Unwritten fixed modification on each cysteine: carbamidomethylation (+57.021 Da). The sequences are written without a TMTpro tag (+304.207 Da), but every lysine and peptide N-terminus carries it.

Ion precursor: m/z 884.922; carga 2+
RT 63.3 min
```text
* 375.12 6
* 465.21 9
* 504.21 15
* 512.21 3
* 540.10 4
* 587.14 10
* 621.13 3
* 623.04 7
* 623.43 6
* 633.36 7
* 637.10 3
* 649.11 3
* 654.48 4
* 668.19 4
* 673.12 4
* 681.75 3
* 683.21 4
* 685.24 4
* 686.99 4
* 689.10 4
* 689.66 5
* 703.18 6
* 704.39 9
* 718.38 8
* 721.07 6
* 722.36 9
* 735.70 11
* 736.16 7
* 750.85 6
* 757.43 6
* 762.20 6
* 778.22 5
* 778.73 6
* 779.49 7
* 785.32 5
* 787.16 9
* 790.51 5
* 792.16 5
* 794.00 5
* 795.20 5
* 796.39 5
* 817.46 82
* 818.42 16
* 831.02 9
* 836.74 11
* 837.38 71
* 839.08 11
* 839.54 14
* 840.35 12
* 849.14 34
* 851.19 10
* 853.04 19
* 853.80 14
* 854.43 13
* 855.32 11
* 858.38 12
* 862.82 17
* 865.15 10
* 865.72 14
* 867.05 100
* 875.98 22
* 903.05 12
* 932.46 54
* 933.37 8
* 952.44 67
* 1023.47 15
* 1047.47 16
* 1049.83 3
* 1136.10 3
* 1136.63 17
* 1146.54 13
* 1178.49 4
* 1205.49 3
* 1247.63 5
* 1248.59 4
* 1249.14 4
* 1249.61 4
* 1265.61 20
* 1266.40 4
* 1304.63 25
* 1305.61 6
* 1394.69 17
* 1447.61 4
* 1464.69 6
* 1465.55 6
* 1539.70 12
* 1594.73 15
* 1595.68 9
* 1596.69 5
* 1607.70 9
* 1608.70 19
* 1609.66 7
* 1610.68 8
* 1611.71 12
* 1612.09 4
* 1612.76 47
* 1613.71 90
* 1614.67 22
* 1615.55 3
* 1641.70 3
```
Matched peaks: y3 375.12 | b1 465.21 | y4 504.21 | b3 623.43 | y5 633.36 | b4-H2O 704.39 | b4 722.36 | y7 817.46 | y7+i 818.42 | b5 837.38 | prec-H2O(2+) 875.98 | y8 932.46 | y8+i 933.37 | b6 952.44 | b7 1023.47 | y9 1047.47 | b8 1136.63 | y10 1146.54 | b9 1265.61 | y12 1304.63 | y12+i 1305.61 | b10 1394.69 | b11-H2O 1447.61 | b12 1594.73 | b12+i 1595.68
Peptide: CGTVDDALEEAER
Chance of being right: 99%
Lower-ranked matches: none found
Modified residues: only the fixed ones
Chemical formula: C65[13C]7H118N18[15N]2O29S
Share of listed intensity explained: 40%
Protein match: Carrier domain-containing protein (KY5_2298c, A0A291Q723)
Species: Streptomyces formicae
Order not shown by the fragments: G2-T3, A11-E12

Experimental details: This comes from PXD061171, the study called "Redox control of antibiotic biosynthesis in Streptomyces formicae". Species sampled: Streptomyces formicae. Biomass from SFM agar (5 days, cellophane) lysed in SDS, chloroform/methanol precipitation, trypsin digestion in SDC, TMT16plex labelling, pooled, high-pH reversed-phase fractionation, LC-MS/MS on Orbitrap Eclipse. Experimental condition: material: whole-cell biomass; medium: SFM agar; time: 5 days growth. Peptides were generated by digestion with trypsin. Note that the data were acquired on Orbitrap Eclipse with CID fragmentation. Fragment masses are of low resolution, good to about 0.5 m/z.